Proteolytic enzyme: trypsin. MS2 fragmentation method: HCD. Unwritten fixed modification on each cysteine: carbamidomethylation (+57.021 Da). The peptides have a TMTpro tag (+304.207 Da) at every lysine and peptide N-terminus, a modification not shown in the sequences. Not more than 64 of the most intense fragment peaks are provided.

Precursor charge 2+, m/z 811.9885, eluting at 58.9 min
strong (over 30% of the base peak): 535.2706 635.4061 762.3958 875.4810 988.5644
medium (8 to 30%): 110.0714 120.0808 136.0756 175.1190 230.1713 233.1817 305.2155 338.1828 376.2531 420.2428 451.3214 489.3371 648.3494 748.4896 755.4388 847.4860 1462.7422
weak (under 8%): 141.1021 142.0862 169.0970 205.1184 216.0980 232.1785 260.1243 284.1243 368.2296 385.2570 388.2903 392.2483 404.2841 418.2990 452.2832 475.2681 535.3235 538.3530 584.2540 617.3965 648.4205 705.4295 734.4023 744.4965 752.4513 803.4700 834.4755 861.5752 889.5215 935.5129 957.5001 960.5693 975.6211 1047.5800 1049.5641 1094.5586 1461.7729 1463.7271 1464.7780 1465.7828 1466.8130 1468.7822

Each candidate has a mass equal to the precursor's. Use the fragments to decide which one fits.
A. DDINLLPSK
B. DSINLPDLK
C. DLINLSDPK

DDINLLPSK, choice A. Matched b and y fragment ions: 12 for A, 4 for B and 3 for C.

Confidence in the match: 0.99
Peak assignments: cleaved tag = 305.22; a1 = 392.25; b1 = 420.24; y1 = 451.32; b2 = 535.27; y2 = 538.35; y3-H2O = 617.40; y3 = 635.41; b3 = 648.35; a4 = 734.40; y4 = 748.49; b4 = 762.40; precursor-NH3(2+) = 803.47; a5 = 847.49; y5 = 861.58; b5 = 875.48; a6 = 960.57; y6 = 975.62; b6 = 988.56